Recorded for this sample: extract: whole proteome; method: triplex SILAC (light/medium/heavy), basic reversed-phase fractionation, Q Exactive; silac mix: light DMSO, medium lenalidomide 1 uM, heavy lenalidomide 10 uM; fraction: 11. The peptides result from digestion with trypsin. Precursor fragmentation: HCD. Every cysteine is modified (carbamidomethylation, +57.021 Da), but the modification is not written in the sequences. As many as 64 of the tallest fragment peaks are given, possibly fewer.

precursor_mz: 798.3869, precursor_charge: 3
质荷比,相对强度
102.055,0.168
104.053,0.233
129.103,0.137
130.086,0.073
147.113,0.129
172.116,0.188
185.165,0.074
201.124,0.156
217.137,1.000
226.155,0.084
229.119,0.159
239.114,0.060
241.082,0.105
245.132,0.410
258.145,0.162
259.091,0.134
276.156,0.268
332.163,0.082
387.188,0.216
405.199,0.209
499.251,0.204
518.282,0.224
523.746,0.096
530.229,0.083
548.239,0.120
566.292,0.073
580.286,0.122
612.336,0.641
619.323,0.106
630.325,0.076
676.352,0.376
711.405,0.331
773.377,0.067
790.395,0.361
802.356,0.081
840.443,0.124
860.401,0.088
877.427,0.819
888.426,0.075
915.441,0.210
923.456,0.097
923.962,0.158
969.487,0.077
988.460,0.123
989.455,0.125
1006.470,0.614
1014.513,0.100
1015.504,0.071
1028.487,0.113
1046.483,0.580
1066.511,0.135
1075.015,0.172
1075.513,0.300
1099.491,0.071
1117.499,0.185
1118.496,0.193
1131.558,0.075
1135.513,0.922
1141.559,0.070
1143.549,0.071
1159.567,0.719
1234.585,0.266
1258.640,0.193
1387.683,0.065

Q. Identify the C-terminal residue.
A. Lysine (K).

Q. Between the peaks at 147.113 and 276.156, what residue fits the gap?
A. The gap is 129.043, which matches glutamate (E), residue mass 129.043.

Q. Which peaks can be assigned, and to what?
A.
102.055 → E immonium
104.053 → M immonium
129.103 → y1-H2O
130.086 → y1-NH3
147.113 → y1
201.124 → int(LS)
217.137 → a2
226.155 → int(PK)
229.119 → int(VE)
241.082 → int(EE-H2O)
245.132 → b2
258.145 → y2-H2O
259.091 → int(EE)
276.156 → y2
332.163 → b3
387.188 → y3-H2O
405.199 → y3
499.251 → int(PKDSA)
518.282 → y4
523.746 → b10 2+
530.229 → b5-H2O
548.239 → b5
580.286 → b11 2+
612.336 → int(PKDSAL)
676.352 → y6
790.395 → y7
860.401 → y8-NH3
877.427 → y8
923.456 → y17 2+
923.962 → y17 2+ M+1
988.460 → y9-H2O
989.455 → y9-H2O M+1
1006.470 → y9
1046.483 → b10
1075.015 → y20 2+
1075.513 → y20 2+ M+1
1117.499 → y10-H2O
1118.496 → y10-NH3
1131.558 → y21 2+
1135.513 → y10
1141.559 → b11-H2O
1159.567 → b11
1234.585 → y11
1258.640 → b12
1387.683 → b13

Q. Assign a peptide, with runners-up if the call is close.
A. MLSSEPKDSALVEESNGTLEEK
Certainty: 99%